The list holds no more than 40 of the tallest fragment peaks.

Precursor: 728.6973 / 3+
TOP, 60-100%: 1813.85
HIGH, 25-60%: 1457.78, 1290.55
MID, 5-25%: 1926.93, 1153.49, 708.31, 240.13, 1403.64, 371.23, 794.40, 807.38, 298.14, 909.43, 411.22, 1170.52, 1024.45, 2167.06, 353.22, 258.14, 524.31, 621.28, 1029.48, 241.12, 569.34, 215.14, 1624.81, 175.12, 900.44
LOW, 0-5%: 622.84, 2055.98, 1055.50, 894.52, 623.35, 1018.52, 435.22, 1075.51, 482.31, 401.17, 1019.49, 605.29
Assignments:
ion	m/z
y1 +R	175.12
y6	794.40
y7 +D	909.43
y8 +D	1024.45
y9 +E	1153.49
y10 +H	1290.55
y11 +L	1403.64
y15	1813.85
y15 3+	605.29
y16 +I	1926.93
y17 +E	2055.98
b2 +KE	258.14
b3 +I	371.23
b8	894.52
y17-H2O 2+	1019.49
b2-H2O	240.13
b2-NH3	241.12
b3-H2O	353.22
int(PAE)	298.14
int(EIPA)	411.22
int(PAEIL)	524.31
Proposed sequence: KEIPAEILHEDDQC(cam)LAFR, 0.99
Modified residues: carbamidomethylation on C14; Formula: C95H150N26O31S; Mass error: +0.9 ppm; Explained intensity: 67%; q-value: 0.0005; Observed mass: 2183.070 Da

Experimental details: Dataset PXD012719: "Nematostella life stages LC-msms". The origin of the sample is Nematostella vectensis. Proteins were cut into peptides with trypsin. For these measurements the instrument was Q Exactive. Processing: isotope clusters collapsed and converted to charge 1; other peaks left as measured.